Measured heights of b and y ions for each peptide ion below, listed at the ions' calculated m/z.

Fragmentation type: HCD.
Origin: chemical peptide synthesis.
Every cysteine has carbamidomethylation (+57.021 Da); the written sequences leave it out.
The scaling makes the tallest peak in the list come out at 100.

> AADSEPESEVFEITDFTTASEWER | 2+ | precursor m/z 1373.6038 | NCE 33
143.081 12 b2
175.119 30 y1
258.108 29 b3
304.162 15 y2
345.140 17 b4
474.183 13 b5
490.241 35 y3
619.283 13 y4
706.315 38 y5
777.353 30 y6
878.400 40 y7
916.353 9 b9
979.448 50 y8
980.452 16 y16^2
1015.421 8 b10
1126.516 86 y9
1241.543 53 y10
1342.591 100 y11
1455.675 61 y12
1584.718 47 y13
1731.786 66 y14
1830.854 25 y15

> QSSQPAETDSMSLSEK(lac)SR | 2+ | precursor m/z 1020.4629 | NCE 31
175.119 24 y1
216.098 56 b2
262.151 16 y2
303.130 30 b3
431.188 29 b4
462.267 17 y3
591.310 11 y4
599.278 9 b6
678.342 46 y5
728.321 3 b7
791.426 3 y6
805.372 65 y14^2
878.458 29 y7
1009.498 8 y8
1096.530 19 y9
1162.468 1 b11
1211.557 20 y10
1312.605 49 y11
1441.647 19 y12
1512.685 8 y13
1609.737 100 y14
1737.796 1 y15
1824.828 6 y16

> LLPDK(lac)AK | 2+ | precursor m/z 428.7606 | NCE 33
147.113 8 y1
218.150 7 y2
227.175 12 b2
315.676 52 y5^2
372.219 1 y6^2
418.266 34 y3
533.293 44 y4
630.346 100 y5
743.430 2 y6